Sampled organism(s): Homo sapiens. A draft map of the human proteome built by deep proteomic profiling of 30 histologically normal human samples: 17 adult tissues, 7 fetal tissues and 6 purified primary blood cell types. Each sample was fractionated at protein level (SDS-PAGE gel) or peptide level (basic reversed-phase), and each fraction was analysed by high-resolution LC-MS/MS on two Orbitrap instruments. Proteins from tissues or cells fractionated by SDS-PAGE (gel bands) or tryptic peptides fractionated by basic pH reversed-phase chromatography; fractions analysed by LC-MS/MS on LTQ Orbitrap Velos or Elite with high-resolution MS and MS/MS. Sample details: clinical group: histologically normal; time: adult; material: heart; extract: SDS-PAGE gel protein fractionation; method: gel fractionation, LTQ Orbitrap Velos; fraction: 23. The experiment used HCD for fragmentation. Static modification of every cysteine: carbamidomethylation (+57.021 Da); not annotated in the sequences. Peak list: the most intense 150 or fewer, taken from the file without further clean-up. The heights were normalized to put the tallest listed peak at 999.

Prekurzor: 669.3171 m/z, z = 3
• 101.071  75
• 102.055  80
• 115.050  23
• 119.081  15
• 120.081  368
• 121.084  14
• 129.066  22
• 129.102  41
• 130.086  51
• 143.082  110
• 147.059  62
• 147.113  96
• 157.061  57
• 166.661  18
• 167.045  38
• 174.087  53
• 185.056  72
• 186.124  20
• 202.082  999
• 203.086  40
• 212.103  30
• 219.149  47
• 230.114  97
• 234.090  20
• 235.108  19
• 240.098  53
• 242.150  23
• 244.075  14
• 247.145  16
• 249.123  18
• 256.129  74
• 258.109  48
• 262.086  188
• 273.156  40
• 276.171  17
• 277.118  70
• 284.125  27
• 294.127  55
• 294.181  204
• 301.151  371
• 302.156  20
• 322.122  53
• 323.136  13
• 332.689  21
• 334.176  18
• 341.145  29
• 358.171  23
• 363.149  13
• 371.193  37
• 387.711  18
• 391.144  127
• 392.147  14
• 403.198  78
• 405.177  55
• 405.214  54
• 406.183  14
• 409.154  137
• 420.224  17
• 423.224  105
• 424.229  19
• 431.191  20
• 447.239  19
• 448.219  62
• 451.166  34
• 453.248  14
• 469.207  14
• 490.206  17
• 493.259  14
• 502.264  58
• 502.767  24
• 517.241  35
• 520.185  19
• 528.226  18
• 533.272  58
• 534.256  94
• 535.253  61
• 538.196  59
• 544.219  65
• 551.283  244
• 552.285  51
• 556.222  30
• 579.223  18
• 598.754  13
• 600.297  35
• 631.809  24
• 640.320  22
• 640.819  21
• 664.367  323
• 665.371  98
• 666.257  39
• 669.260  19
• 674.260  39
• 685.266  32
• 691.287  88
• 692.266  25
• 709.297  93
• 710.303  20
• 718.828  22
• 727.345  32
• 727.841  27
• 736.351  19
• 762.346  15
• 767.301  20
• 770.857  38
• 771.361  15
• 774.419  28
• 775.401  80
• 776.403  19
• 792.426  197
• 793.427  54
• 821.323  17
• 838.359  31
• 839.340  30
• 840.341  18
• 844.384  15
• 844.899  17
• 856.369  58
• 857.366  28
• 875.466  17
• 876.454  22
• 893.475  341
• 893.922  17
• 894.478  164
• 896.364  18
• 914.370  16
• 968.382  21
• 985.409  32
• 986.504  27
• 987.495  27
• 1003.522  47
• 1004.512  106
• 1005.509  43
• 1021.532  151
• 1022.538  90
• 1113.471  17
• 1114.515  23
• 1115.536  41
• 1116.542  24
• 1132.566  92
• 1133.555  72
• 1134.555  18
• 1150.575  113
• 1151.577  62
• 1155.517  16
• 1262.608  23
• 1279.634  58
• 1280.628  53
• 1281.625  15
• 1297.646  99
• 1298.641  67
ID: (carb)-SNVFSMFEQTQIQEFK
Chance of being right: 95%
Not ruled out: (carb)-SVNFSMFEQTQIQEFK 5%
Formula: C89H132N22O29S
Calculated monoisotopic mass: 2004.9251 Da
Error: +2.2 ppm
Intensity explained: 57%
Cleavages seen: 10 of 15
From protein: Myosin regulatory light chain 2, ventricular/cardiac muscle isoform (MYL2, P10916)
Location: 15-30
Ions assigned for the leading candidate:
101.071,Q immonium
102.055,E immonium
120.081,F immonium
121.084,F immonium 13C
129.102,y1-18
130.086,y1-17
147.113,y1
212.103,int QT-18
219.149,int VF-28
230.114,int QT
235.108,int FS
240.098,int EQ-18
242.150,int QI
247.145,int VF
249.123,int FE-28
258.109,int EQ
276.171,y2-18
277.118,int FE
294.181,y2
332.689,y5^2
334.176,int VFS
358.171,int QTQ
371.193,int IQE
387.711,y6-18^2
405.177,int FEQ
405.214,y3-18
406.183,int FEQ 13C
423.224,y3
424.229,y3 13C
447.239,y7^2
448.219,int NVFS
502.264,y8-18^2
502.767,y8-18^2 13C
533.272,y4-18
534.256,y4-17
551.283,y4
552.285,y4 13C
640.320,y10-18^2
640.819,y10-18^2 13C
664.367,y5
665.371,y5 13C
691.287,b6-18
692.266,b6-17
709.297,b6
710.303,b6 13C
774.419,y6-18
775.401,y6-17
776.403,y6-17 13C
792.426,y6
793.427,y6 13C
838.359,b7-18
839.340,b7-17
840.341,b7-17 13C
856.369,b7
857.366,b7 13C
875.466,y7-18
876.454,y7-17
893.475,y7
894.478,y7 13C
968.382,b8-17
985.409,b8
1003.522,y8-18
1004.512,y8-17
1005.509,y8-17 13C
1021.532,y8
1022.538,y8 13C
1113.471,b9
1132.566,y9-18
1133.555,y9-17
1134.555,y9-17 13C
1150.575,y9
1151.577,y9 13C
1279.634,y10-18
1280.628,y10-18 13C
1281.625,y10-18 13C2
1297.646,y10
1298.641,y10 13C